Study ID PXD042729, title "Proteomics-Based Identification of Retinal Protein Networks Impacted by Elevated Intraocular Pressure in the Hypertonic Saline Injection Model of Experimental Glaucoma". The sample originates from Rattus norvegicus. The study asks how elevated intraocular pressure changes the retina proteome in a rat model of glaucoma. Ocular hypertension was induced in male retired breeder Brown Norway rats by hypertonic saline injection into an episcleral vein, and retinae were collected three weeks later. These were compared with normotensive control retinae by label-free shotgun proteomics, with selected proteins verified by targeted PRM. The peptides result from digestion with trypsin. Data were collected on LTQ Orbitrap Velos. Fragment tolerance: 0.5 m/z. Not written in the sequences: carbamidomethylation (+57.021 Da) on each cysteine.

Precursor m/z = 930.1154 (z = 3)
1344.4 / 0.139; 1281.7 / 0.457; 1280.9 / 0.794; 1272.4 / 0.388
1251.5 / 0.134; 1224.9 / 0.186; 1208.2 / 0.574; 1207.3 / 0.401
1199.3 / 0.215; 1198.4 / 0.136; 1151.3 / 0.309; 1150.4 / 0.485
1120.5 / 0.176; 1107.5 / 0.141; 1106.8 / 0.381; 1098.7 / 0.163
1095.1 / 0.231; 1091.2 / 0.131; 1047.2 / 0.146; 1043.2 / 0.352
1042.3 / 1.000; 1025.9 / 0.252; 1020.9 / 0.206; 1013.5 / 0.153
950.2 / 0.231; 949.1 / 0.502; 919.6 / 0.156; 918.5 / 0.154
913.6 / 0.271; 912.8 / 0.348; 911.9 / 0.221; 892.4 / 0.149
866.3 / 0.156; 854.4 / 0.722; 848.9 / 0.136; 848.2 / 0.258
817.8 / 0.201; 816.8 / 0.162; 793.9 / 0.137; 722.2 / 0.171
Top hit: LNFNSEGEAEELMVDNWRPAQPLK selected as M+1 (tentative, 45%); LN(deam)FNSEGEAEELMVDNWRPAQPLK (doubtful, 20%); LNFN(deam)SEGEAEELMVDNWRPAQPLK (doubtful, 20%)
Organism: Rattus norvegicus
Peak annotations for the leading candidate: 848.9 -> y14^2+ | 854.4 -> y22^3+ | 892.4 -> y23^3+ | 949.1 -> y16^2+ | 1013.5 -> y17^2+ | 1042.3 -> y18^2+ | 1106.8 -> y19^2+ | 1107.5 -> b19-H2O^2+ | 1150.4 -> y20^2+ | 1207.3 -> y21^2+ | 1280.9 -> y22^2+